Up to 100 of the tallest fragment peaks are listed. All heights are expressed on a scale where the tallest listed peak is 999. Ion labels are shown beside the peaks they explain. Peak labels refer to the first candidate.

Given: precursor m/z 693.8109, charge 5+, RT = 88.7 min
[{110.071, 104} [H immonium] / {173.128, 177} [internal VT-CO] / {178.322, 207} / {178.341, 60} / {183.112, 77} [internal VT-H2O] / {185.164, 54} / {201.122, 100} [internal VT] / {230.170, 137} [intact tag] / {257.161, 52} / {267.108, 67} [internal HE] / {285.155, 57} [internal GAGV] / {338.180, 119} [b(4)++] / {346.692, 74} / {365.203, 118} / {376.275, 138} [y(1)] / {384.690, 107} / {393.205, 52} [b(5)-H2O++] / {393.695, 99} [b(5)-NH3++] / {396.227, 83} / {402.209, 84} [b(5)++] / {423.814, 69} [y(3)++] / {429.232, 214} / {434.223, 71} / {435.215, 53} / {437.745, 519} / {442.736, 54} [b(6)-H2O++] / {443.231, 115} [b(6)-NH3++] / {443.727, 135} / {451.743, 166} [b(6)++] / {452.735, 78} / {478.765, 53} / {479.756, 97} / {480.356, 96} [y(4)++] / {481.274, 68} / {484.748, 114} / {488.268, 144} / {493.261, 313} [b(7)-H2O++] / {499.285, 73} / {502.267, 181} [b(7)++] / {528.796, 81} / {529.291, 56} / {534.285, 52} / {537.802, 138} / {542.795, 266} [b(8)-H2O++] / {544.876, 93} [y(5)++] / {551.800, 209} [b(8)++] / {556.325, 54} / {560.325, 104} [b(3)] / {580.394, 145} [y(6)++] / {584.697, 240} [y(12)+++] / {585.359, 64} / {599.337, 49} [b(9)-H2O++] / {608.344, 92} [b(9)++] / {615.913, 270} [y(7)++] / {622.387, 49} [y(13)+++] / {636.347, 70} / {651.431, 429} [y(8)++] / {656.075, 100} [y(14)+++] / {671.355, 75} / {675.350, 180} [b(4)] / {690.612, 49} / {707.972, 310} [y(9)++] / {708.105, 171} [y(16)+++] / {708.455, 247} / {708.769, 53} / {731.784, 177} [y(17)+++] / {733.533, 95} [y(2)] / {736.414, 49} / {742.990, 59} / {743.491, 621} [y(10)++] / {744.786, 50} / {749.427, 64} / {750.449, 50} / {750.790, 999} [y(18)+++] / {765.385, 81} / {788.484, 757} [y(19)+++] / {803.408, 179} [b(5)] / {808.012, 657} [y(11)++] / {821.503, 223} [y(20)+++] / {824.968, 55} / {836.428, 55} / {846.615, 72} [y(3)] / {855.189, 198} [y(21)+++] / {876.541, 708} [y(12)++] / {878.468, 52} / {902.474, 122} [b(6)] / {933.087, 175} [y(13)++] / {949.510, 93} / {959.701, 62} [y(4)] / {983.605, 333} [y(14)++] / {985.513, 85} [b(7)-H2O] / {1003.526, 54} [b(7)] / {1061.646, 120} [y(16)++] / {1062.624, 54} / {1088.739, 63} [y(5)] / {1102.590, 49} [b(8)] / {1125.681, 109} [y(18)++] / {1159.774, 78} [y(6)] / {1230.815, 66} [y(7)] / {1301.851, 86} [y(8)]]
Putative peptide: SK[+229.1629]DDQVTVIGAGVTLHEALAAAELLK[+229.1629]K[+229.1629] - 0.99
Mods: a TMT 6/10/11-plex tag on K2, a TMT 6/10/11-plex tag on K26 and a TMT 6/10/11-plex tag on K27 | Elemental formula: C146[13C]12H269N36[15N]3O46 | Precursor mass error: -1.2 ppm | Intensity explained: 73% | Backbone bonds with an ion: 23 of 26 | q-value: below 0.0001 | Protein match: Transketolase (TKT, P29401) | Location: 498-524 | Species: Homo sapiens | Order not shown by the fragments: S1-D3, G12-V13

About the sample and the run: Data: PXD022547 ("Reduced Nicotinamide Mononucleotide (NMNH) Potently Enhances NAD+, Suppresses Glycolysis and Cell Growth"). Taxonomy: Homo sapiens. Recorded for this sample: material: cultured cells. The digest was prepared with trypsin. The mass spectrometer used was Orbitrap Fusion Lumos, with HCD as the fragmentation method.